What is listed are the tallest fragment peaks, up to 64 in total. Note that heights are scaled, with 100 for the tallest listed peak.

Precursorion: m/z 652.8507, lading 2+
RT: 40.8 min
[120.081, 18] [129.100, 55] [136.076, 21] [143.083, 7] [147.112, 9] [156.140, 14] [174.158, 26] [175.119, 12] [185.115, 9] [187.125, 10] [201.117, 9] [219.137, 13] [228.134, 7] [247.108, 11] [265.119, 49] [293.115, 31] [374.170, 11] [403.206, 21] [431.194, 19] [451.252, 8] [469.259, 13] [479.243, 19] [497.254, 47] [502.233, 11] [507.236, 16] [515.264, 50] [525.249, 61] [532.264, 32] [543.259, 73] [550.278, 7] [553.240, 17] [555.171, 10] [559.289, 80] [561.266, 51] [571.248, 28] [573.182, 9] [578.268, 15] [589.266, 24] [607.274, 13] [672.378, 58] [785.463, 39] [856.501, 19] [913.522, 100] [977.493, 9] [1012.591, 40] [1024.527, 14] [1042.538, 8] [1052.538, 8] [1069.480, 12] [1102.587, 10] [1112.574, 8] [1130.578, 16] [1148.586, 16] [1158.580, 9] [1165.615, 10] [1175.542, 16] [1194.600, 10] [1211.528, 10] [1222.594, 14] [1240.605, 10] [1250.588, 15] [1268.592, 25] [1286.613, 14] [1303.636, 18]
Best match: EYVGALLGVGGNR
Certainty: 0.99
Molecular formula: C57H93N17O18
Backbone bonds with an ion: 8 of 12
Order not fixed by the main ion series: E1-Y2, G8-V9, G10-N12
Fragment annotation: immonium Y = 136.08, y1 = 175.12, internal VGA = 228.13, a2 = 265.12, b2 = 293.12, b3-H2O = 374.17, y4 = 403.21, b4-H2O = 431.19, b5-H2O = 502.23, y6 = 559.29, y7 = 672.38, y8 = 785.46, y9 = 856.50, y10 = 913.52, y11 = 1012.59, a12 = 1102.59, b12-H2O = 1112.57, b12 = 1130.58

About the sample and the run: The digest was prepared with trypsin.